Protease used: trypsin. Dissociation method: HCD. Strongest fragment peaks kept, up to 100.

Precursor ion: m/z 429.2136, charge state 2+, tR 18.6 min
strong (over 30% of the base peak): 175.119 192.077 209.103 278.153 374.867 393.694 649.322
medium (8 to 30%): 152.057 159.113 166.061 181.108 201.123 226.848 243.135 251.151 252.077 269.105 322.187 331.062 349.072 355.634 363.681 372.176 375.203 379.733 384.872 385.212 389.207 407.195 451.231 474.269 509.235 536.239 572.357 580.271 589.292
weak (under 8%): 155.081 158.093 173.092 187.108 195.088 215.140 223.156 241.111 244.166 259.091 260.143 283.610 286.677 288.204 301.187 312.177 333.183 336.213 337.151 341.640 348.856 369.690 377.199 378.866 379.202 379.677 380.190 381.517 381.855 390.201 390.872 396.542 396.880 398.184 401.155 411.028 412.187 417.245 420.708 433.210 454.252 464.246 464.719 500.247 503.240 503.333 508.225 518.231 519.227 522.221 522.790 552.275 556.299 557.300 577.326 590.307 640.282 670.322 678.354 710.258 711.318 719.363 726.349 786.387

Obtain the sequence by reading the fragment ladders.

Neutral mass 856.413 Da (precursor m/z 429.2136, 2+).

y ions in order from the C-terminus, measured from water plus a proton (19.018):
y2 278.153: +259.135 = possibly K + M (order not shown)
y3 407.195: +129.042 = E
y4 536.239: +129.044 = E
y5 649.322: +113.083 = L/I
y6 786.387: +137.065 = H
End of the y ladder to MH+: 71.03 = A

b ions, from the N-terminus, starting at a proton (1.007):
b2 209.103: +208.096 = possibly A + H (order not shown)
b3 322.187: +113.084 = L/I
b4 451.231: +129.044 = E
b5 580.271: +129.040 = E
b6 711.318: +131.047 = M
Spacing between the final b ion and MH+ minus water: 128.09 = K

For the matched peptide, AHIEEMK, the calculated mass is 856.411 Da. The masses do not tell L from I, so that choice is not read from the ladders.

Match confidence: 99%
Marked peaks: 278.153 y2, 407.195 y3, 536.239 y4, 649.322 y5, 786.387 y6, 393.694 y6^2+, 209.103 b2, 322.187 b3, 451.231 b4, 580.271 b5, 711.318 b6, 260.143 y2-H2O, 518.231 y4-H2O, 181.108 a2, 552.275 a5, 372.176 internal IEE, 380.190 internal HIE, 509.235 internal HIEE